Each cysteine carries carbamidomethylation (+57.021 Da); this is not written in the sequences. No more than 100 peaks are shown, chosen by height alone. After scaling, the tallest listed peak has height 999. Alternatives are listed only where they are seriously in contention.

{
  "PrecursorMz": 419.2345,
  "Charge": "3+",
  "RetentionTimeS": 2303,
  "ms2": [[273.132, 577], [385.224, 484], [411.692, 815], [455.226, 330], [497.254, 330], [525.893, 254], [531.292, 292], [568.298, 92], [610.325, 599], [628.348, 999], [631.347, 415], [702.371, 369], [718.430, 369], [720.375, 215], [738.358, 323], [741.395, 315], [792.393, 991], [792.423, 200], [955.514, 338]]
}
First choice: ITIHYPEQVR
Reliability: 60%
Observed mass: 1254.682 Da
Peaks accounted for:
- y3-NH3, 385.224
- y4, 531.292
- b5-H2O, 610.325
- b5, 628.348

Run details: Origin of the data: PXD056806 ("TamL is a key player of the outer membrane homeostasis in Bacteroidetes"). The sample under study is from Flavobacterium johnsoniae. Experimental condition: medium: CYE medium. The enzyme used for digestion was trypsin. The peptides were measured on timsTOF Pro.